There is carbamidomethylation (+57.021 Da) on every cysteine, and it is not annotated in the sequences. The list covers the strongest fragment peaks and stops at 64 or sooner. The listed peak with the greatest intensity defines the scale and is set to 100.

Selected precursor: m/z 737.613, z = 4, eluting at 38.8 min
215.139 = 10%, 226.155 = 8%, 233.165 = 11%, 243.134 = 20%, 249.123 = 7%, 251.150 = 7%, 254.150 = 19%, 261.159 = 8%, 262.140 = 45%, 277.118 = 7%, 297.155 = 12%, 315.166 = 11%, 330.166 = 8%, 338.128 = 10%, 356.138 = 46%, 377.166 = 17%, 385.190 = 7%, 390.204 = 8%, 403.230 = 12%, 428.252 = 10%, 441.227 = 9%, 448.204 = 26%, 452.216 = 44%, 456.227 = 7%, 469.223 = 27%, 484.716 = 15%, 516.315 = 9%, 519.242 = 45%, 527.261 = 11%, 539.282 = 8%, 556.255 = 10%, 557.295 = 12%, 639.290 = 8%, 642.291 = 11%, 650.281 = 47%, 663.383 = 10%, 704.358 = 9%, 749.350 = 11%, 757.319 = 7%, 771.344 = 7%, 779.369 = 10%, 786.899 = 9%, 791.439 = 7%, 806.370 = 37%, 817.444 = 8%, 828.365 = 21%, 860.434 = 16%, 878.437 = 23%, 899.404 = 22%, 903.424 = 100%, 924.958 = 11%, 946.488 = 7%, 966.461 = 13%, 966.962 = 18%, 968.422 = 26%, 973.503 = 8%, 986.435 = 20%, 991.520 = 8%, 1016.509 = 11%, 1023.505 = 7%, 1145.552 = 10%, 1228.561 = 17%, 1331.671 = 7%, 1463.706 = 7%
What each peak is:
mz,ion
262.140,y(2) +DK
377.166,y(3) +D
448.204,y(4) +A
519.242,y(5) +A
650.281,y(6) +M
749.350,y(7) +V
806.370,y(8) +G
903.424,y(9) +P
452.216,y(9) 2+
1016.509,y(10) +L
1145.552,y(11) +E
786.899,y(15) 2+
860.434,y(16) 2+ +F
924.958,y(17) 2+ +E
356.138,b(3) +MSH
469.223,b(4) +I
556.255,b(5) +S
771.344,b(8) +TGG
828.365,b(9) +G
899.404,b(10) +A
986.435,b(11) +S
1228.561,b(13) +LE
966.461,b(19) 2+
338.128,b(3)-H2O
639.290,b(6)-H2O
968.422,b(11)-H2O
484.716,b(11)-H2O 2+
441.227,a(4)
215.139,int(LE-CO)
233.165,int(FL-CO)
243.134,int(LE)
249.123,int(EF-CO)
251.150,int(HI)
254.150,int(PGV)
261.159,int(FL)
277.118,int(EF)
297.155,int(EGK-H2O)
315.166,int(EGK)
330.166,int(SLE)
385.190,int(PGVM)
390.204,int(LEF)
428.252,int(LEGK)
456.227,int(PGVMA)
527.261,int(PGVMAA)
966.962,b(19) 2+ iso1
Putative peptide: MSHISTGGGASLEFLEGKELPGVMAADDK
Probability correct: 0.99
Alternative assignments: none in contention
Elemental formula: C126H203N33O44S2; Calculated mass: 2946.4103 Da; Intensity explained: 83%; Bonds covered: 20 of 28; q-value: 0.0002; Taxon: Roseburia intestinalis; Precursor neutral mass: 2946.423 Da

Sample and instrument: Species: Roseburia intestinalis L1-82. Mid-exponential cultures; bead-beating lysis, TCA precipitation, SDS-PAGE cut into five slices, in-gel tryptic digestion, C18 ZipTip desalting; nanoLC-MS/MS on Q Exactive; MaxQuant label-free quantification. Experimental condition: strain: L1-82; genome: PRJNA30005; medium: YCFA with 0.5% acetylated galactoglucomannan; time: mid-exponential phase. Peptides were produced with trypsin as the protease. Acquisition: HCD on Q Exactive.